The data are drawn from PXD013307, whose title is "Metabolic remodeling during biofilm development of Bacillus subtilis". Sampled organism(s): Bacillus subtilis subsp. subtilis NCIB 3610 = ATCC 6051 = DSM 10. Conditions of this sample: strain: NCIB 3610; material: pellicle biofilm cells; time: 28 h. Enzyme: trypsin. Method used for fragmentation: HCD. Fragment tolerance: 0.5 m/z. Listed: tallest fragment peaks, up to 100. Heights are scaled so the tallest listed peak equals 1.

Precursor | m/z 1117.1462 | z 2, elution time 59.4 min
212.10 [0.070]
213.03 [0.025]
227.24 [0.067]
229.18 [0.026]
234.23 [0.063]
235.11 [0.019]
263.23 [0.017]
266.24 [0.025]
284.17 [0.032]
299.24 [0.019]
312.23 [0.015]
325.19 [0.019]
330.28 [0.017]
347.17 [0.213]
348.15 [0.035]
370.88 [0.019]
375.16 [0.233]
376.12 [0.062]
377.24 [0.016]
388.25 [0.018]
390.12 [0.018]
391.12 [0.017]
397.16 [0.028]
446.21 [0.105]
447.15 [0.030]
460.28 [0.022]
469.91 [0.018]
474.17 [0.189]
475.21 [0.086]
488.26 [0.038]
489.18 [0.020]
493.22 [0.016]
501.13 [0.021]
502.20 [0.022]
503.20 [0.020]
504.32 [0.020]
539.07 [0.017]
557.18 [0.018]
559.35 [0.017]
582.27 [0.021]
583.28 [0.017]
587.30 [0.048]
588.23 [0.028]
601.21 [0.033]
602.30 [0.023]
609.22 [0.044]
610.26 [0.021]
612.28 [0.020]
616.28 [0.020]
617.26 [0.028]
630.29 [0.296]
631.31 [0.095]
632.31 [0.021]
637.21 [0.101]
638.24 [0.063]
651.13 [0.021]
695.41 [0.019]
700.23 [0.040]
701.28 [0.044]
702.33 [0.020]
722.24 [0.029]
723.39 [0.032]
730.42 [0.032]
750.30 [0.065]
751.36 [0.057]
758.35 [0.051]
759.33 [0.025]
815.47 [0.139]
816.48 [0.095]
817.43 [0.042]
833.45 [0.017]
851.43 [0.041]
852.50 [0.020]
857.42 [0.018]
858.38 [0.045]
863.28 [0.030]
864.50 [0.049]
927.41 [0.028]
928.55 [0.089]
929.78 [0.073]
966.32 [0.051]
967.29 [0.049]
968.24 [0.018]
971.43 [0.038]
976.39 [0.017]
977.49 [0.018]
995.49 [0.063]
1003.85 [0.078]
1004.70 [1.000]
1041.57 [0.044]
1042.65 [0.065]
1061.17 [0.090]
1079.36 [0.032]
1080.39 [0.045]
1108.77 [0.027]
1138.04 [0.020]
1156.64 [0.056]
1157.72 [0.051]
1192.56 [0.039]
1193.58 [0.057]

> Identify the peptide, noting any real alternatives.
ILPGGYVYLTDILGKPSVLSK (99%)

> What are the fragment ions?
227.24  b(2)
234.23  y(2)
347.17  y(3)
446.21  y(4)
447.15  y(4) 13C
601.21  b(6)
630.29  y(6)
631.31  y(6) 13C
700.23  b(7)
758.35  y(7)
759.33  y(7) 13C
815.47  y(8)
816.48  y(8) 13C
928.55  y(9)
1041.57  y(10)
1156.64  y(11)
1157.72  y(11) 13C
1192.56  b(11)

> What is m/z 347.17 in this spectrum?
m/z 347.17 is due to y(3), that is, the last 3 residues (LSK), charge 1+.

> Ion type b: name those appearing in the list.
b2, b6, b7 and b11.